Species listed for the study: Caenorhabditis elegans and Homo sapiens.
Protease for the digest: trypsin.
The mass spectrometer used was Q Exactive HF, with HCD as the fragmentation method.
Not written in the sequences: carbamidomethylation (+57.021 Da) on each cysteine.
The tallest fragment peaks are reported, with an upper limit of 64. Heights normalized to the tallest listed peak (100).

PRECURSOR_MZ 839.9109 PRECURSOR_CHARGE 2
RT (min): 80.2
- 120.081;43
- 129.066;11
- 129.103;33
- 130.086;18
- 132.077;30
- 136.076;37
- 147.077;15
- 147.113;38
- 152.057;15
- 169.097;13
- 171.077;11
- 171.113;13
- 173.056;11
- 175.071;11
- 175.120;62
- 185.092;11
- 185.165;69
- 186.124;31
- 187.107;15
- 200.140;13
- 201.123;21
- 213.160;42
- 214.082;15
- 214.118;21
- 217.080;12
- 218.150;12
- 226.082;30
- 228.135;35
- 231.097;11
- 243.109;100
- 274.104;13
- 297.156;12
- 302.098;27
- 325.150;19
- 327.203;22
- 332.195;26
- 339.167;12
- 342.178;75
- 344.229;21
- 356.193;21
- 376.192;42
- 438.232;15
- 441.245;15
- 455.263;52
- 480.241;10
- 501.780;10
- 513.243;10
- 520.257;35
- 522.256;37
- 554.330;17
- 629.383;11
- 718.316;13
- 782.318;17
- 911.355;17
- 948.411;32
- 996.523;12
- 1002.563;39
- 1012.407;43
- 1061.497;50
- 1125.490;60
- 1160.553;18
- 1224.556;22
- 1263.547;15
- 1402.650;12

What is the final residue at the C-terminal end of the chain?
Lysine [K].

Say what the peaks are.
- 129.10: y1-H2O
- 130.09: y1-NH3
- 147.11: y1
- 185.17: a2
- 200.14: y2-H2O
- 201.12: y2-NH3
- 213.16: b2
- 218.15: y2
- 327.20: b3
- 332.20: y3
- 342.18: internal NQV
- 356.19: internal INQ
- 438.23: b4-NH3
- 455.26: b4
- 520.26: y5
- 554.33: b5
- 718.32: y7-CH4SO
- 782.32: y7
- 911.36: y8
- 948.41: y9-CH4SO
- 1012.41: y9
- 1061.50: y10-CH4SO
- 1125.49: y10
- 1224.56: y11

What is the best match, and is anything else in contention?
- VINQVLTEM[Oxidation]DGMNAK, high

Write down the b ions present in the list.
b2, b3, b4 and b5.

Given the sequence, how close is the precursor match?
The mass error is +0.4 ppm, as the calculated m/z is 839.9106.